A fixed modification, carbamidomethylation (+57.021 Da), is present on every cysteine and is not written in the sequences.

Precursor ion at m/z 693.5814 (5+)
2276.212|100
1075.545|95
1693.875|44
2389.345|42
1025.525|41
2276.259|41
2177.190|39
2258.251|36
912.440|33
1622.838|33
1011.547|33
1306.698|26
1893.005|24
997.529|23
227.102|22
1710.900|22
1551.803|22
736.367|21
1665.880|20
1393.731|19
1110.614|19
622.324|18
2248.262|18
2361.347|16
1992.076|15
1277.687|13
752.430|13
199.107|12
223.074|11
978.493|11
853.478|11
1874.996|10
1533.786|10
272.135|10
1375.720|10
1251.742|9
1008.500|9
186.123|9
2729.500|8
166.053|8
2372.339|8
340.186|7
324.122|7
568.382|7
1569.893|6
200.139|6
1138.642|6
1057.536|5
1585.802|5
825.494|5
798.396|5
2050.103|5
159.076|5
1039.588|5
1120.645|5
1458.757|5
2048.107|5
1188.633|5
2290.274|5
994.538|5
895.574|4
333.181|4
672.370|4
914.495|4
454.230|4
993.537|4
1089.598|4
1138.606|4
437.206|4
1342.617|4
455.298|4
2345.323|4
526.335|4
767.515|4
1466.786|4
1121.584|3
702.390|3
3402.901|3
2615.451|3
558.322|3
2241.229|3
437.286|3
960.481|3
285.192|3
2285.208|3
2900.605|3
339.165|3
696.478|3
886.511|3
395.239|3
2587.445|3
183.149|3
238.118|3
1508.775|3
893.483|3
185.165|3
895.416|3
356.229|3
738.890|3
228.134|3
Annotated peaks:
mz,ion
159.076,y(2)-CH4SO
166.053,y(1)
186.123,int GK
199.107,int PE-CO
200.139,int AK
223.074,y(2)
227.102,int PE
228.134,int NI
272.135,b(2)
285.192,int VGK
324.122,y(3)
340.186,int IPE
356.229,int KAVG
437.206,y(4)
454.230,int PELN
558.322,y(6)-CH4SO
622.324,y(6)
672.370,y(7)-CH4SO
736.367,y(7)
738.890,b(15)-H2O++
798.396,b(8)
895.416,b(9)-NH3
912.440,b(9)
914.495,y(9)-CH4SO
960.481,y(9)-H2O
978.493,y(9)
997.529,a(10)
1008.500,b(10)-NH3
1011.547,y(10)-CH4SO
1025.525,b(10)
1057.536,y(10)-H2O
1075.545,y(10)
1110.614,a(11)
1121.584,b(11)-NH3
1138.606,b(11)
1138.642,b(24)++
1188.633,y(11)
1306.698,b(13)
1375.720,b(14)-H2O
1393.731,b(14)
1533.786,b(16)-H2O
1551.803,b(16)
1622.838,b(17)
1665.880,a(18)
1693.875,b(18)
1874.996,b(20)-H2O
1893.005,b(20)
1992.076,b(21)
2177.190,b(23)
2248.262,a(24)
2258.251,b(24)-H2O
2276.259,b(24)
2361.347,a(25)
2389.345,b(25)
2587.445,a(27)
2615.451,b(27)
Ranked matches:
1. RDGRGAGQNIIPASTGAAKAVGKVIPELNGKLTGM(ox) [0.99]
PTMs: oxidation on M35; Elemental formula: C147H255N47O47S; Monoisotopic mass: 3462.8729 Da; Backbone bonds with an ion: 23 of 34; Neutral mass: 3462.871 Da; Cleavage: one end was not made by the enzyme; Residues the ladder does not order: R1-D2, G3-Q8, P12-A13, T15-G16, K19-A20, G22-K23, G30-K31

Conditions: Biological source: Caenorhabditis elegans. Recorded for this sample: strain: syp-4::ha(ie29); gfp::cosa-1(meIs8); genotype: HA-tagged SYP-4, GFP-tagged COSA-1; material: meiotic nuclei from germline; time: young adult (48 hours after L1); medium: peptone-enriched nematode growth medium with E. coli OP50; treatment: bait: anti-HA antibody (SYP-4::HA); extract: anti-HA immunoprecipitation, in-gel digestion. Protease for the digest: chymotrypsin.